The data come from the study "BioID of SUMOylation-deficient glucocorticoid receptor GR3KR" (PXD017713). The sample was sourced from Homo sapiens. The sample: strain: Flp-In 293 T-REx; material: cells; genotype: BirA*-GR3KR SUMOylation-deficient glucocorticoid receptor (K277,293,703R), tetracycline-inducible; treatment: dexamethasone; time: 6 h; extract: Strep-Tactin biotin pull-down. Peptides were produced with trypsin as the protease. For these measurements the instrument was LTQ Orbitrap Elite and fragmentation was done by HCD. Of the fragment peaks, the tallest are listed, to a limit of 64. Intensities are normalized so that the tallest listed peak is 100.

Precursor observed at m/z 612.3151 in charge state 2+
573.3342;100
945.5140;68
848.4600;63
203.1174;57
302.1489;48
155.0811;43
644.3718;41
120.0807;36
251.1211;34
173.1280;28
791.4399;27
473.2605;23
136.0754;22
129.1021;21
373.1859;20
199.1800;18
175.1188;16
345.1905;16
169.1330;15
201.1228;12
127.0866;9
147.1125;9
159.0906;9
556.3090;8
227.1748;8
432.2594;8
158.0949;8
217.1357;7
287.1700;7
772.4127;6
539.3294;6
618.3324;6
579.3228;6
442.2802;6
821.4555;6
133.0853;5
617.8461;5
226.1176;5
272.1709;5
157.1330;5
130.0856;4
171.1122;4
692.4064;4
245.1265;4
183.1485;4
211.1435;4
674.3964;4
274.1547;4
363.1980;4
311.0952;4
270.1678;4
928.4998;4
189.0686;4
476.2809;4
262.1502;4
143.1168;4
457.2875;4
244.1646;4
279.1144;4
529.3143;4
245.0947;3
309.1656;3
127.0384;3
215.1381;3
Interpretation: FMPGFAPLTSR, probability 99%
Mods: none; Chemical formula: C57H86N14O14S; Explained intensity: 63%; Bonds covered: 9 of 10; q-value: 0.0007; Measured neutral mass: 1222.616 Da; Cleavage: one end was not made by the enzyme
Annotated peaks:
573.3342;100 (y5+)
945.5140;68 (y9+)
848.4600;63 (y8+)
203.1174;57 (n/a)
302.1489;48 (PGF internal)
155.0811;43 (PG internal)
644.3718;41 (y6+)
120.0807;36 (immonium F)
251.1211;34 (a2+)
173.1280;28 (n/a)
791.4399;27 (y7+)
473.2605;23 (y9++)
136.0754;22 (n/a)
129.1021;21 (n/a)
373.1859;20 (PGFA internal)
199.1800;18 (n/a)
175.1188;16 (y1+)
345.1905;16 (y3-H2O+)
169.1330;15 (n/a)
201.1228;12 (n/a)
127.0866;9 (PG-CO internal)
147.1125;9 (n/a)
159.0906;9 (n/a)
556.3090;8 (y5-NH3+)
227.1748;8 (n/a)
432.2594;8 (n/a)
158.0949;8 (n/a)
217.1357;7 (n/a)
287.1700;7 (y5++)
772.4127;6 (n/a)
539.3294;6 (n/a)
618.3324;6 (n/a)
579.3228;6 (n/a)
442.2802;6 (n/a)
821.4555;6 (n/a)
133.0853;5 (n/a)
617.8461;5 (n/a)
226.1176;5 (n/a)
272.1709;5 (n/a)
157.1330;5 (n/a)
130.0856;4 (n/a)
171.1122;4 (n/a)
692.4064;4 (n/a)
245.1265;4 (y2-NH3+)
183.1485;4 (PL-CO internal)
211.1435;4 (PL internal)
674.3964;4 (n/a)
274.1547;4 (n/a)
363.1980;4 (y3+)
311.0952;4 (n/a)
270.1678;4 (n/a)
928.4998;4 (n/a)
189.0686;4 (n/a)
476.2809;4 (y4+)
262.1502;4 (y2+)
143.1168;4 (n/a)
457.2875;4 (n/a)
244.1646;4 (n/a)
279.1144;4 (b2+)
529.3143;4 (n/a)
245.0947;3 (n/a)
309.1656;3 (n/a)
127.0384;3 (n/a)
215.1381;3 (LT internal)